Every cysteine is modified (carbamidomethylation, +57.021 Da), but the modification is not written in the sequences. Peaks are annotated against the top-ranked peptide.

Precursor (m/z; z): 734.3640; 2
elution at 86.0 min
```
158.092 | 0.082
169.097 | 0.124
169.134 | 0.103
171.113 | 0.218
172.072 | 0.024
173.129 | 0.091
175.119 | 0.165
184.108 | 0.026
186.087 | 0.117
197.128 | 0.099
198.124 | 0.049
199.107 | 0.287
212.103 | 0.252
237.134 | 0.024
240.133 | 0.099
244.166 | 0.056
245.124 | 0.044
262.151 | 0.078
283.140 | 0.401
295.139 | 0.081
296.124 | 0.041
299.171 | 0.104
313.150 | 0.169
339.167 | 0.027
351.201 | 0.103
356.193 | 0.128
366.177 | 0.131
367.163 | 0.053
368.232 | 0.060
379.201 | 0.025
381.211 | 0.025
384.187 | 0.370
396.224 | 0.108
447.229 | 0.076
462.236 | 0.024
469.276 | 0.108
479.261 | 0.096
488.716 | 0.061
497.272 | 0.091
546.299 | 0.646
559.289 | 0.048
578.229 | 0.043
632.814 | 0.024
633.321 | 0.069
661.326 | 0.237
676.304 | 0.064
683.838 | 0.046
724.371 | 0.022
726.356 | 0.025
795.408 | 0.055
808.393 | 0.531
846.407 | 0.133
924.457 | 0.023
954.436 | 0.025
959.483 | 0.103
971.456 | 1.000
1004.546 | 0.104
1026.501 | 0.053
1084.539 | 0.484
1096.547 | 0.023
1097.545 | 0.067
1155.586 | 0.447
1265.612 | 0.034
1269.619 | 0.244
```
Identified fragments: 175.119 y1 +R | 262.151 y2 +S | 546.299 y5 +GNI | 661.326 y6 +D | 808.393 y7 +F | 971.456 y8 +Y | 1084.539 y9 +L | 1155.586 y10 +A | 1269.619 y11 +N | 683.838 y12(2+) +P | 199.107 b2 +TP | 313.150 b3 +N | 384.187 b4 +A | 497.272 b5 +L | 158.092 y1-NH3 | 245.124 y2-NH3 | 954.436 y8-NH3 | 295.139 b3-H2O | 296.124 b3-NH3 | 366.177 b4-H2O | 367.163 b4-NH3 | 479.261 b5-H2O | 171.113 a2 | 356.193 a4 | 469.276 a5 | 172.072 internal-GN | 184.108 internal-PN-CO | 186.087 internal-NA | 212.103 internal-PN | 283.140 internal-PNA | 299.171 internal-NAL | 396.224 internal-PNAL | 462.236 internal-NALY | 559.289 internal-PNALY
Ranking:
  TPNALYFDGNISR, probability 99%
PTMs: none
Calculated mass: 1466.7154 Da
Precursor mass error: -1.3 ppm
Explained intensity: 79%
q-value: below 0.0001
Protein: Phosphodiester glycosidase domain-containing protein (SPO3836, Q5LLT5)
Position in protein: 207-219
Organism: Ruegeria pomeroyi
Precursor neutral mass: 1466.713 Da

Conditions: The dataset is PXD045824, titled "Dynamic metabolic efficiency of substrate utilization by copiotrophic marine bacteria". The study's record names Alteromonas macleodii and Ruegeria pomeroyi DSS-3. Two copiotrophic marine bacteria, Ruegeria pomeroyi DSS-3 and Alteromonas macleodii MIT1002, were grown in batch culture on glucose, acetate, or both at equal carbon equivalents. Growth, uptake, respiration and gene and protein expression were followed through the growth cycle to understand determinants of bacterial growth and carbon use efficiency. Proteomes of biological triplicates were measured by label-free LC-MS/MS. Sample conditions: strain: DSS-3; material: cells; medium: acetate. The peptides result from digestion with trypsin. The instrument used was Orbitrap Fusion.